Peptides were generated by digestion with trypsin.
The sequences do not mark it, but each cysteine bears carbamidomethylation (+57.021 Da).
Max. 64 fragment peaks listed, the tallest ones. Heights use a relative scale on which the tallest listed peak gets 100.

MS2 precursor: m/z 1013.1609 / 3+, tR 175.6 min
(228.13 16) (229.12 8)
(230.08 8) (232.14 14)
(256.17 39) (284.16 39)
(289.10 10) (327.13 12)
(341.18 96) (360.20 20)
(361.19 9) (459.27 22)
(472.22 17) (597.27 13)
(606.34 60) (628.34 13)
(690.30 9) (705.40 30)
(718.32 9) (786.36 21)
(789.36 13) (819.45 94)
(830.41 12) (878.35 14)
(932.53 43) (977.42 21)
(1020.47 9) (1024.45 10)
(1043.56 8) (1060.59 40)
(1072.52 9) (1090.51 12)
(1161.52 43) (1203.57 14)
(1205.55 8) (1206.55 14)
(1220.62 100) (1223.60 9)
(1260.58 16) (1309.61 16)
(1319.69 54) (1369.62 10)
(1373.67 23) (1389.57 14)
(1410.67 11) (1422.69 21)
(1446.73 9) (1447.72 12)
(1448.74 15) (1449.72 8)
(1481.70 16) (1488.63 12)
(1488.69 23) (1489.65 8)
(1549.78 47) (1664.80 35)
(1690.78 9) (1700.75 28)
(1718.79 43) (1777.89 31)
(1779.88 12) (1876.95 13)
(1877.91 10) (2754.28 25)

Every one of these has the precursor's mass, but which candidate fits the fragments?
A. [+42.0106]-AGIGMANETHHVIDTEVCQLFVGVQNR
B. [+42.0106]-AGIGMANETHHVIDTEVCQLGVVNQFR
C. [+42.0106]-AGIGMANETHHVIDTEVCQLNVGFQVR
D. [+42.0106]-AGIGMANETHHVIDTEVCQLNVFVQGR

Answer: D, [+42.0106]-AGIGMANETHHVIDTEVCQLNVFVQGR.

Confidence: very high, 99%
Explained peaks:
232.14: y2
360.20: y3
459.27: y4
606.34: y5
705.40: y6
819.45: y7
932.53: y8
1060.59: y9
1220.62: y10
1319.69: y11
1448.74: y12
1549.78: y13
1664.80: y14
1777.89: y15
1876.95: y16
2754.28: y24
284.16: b3
341.18: b4
472.22: b5
1024.45: b10
1161.52: b11
1260.58: b12
1373.67: b13
1488.69: b14
1718.79: b16
1043.56: y9-NH3
1700.75: b16-H2O
256.17: a3
1690.78: a16
228.13: internal LN
229.12: internal ID
289.10: internal CQ
361.19: internal NVF